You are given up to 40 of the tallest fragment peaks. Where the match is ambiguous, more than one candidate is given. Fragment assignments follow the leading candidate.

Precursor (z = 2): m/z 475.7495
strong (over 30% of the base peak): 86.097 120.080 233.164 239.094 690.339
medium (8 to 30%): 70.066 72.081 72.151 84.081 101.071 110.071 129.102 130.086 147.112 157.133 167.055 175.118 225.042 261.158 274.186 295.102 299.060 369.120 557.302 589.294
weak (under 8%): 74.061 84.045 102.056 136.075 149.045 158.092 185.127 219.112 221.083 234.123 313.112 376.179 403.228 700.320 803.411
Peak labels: 175.118 = y1 | 274.186 = y2 | 403.228 = y3 | 589.294 = y5 | 690.339 = y6 | 803.411 = y7 | 261.158 = b2 | 158.092 = y1-NH3 | 233.164 = a2 | 72.081 = imm(V) | 74.061 = imm(T) | 84.045 = imm(E-H2O) | 86.097 = imm(L/I) | 102.056 = imm(E) | 120.080 = imm(F)
Sequences that fit: {"FLTGEEVR": "high"}
PTMs: none; Molecular formula: C42H67N11O14; Monoisotopic mass: 949.4869 Da; Bond coverage: 6 of 7; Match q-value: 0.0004; Source protein: Putative Oxidoreductase, GFO/IDH/MOCA family (NITMOv2_2240, A0A0K2GCG9); Residues: 191-198; Protein's organism: Nitrospira moscoviensis; Observed mass: 949.484 Da; Residues the ladder does not order: G4-E5

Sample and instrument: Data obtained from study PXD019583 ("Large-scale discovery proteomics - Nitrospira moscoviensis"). The specimen is from Nitrospira moscoviensis. The sample: run type: fraction series; strain: M-1; genome: NZ_CP011801.1; material: cells; medium: NOB mineral salts medium with nitrite; setting: membrane bioreactor, steady state; extract: soluble protein fraction, high pH reversed-phase fractionated; fraction: high pH fraction 3. The protein sample was treated with trypsin for digestion. Mass spectrometer used: Q Exactive.